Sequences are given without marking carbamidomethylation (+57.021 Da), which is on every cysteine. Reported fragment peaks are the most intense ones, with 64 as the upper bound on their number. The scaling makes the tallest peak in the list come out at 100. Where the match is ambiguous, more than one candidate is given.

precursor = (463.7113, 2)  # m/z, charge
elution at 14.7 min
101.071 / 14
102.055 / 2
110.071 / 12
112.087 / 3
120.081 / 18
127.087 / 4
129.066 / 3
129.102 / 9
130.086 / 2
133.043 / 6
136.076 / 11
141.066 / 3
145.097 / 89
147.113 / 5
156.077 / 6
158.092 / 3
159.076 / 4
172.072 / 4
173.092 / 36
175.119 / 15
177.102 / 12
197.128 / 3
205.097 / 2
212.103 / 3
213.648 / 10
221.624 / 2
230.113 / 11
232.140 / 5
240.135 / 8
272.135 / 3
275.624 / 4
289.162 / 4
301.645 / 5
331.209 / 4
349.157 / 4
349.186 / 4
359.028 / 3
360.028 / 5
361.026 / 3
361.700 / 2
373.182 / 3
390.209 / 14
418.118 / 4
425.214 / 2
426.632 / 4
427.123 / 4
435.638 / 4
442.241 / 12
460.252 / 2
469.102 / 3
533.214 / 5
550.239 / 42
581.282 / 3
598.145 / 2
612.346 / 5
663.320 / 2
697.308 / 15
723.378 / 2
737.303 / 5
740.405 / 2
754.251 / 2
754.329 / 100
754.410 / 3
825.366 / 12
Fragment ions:
101.071 internal-AG-CO
112.087 imm. R-NH3
120.081 imm. F
129.066 internal-AG
133.043 imm. C(cam)
145.097 a2
158.092 y1-NH3
173.092 b2
175.119 y1
177.102 internal-GF-CO
205.097 internal-GF
212.103 b3-H2O
230.113 b3
272.135 y2-NH3
275.624 y4++
289.162 y2
349.157 y5++
373.182 y3-NH3
390.209 y3
533.214 y4-NH3
550.239 y4
697.308 y5
737.303 y6-NH3
754.329 y6
825.366 y7
Best candidate: TAGFCTNR
Probability: 99%
Runners-up: nothing close
Mods: only the fixed ones
Precursor mass error: +0.5 ppm
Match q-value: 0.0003
Residues whose order the peaks leave open: none

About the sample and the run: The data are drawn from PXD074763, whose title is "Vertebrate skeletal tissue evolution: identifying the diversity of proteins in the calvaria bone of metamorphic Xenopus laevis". Origin (species): Xenopus laevis. The study characterises the protein composition of calvaria (frontoparietal) bone from metamorphic Xenopus laevis tadpoles, to compare variation between sister proteins produced by gene duplication. Bone matrix proteins were extracted sequentially with guanidine (E1) and then EDTA (E2) and analysed by shotgun proteomics. The sample: material: calvaria bone (frontoparietal); time: stage NF60 (metamorphic tadpole). Proteins were digested with trypsin. Acquisition: HCD on Q Exactive HF-X.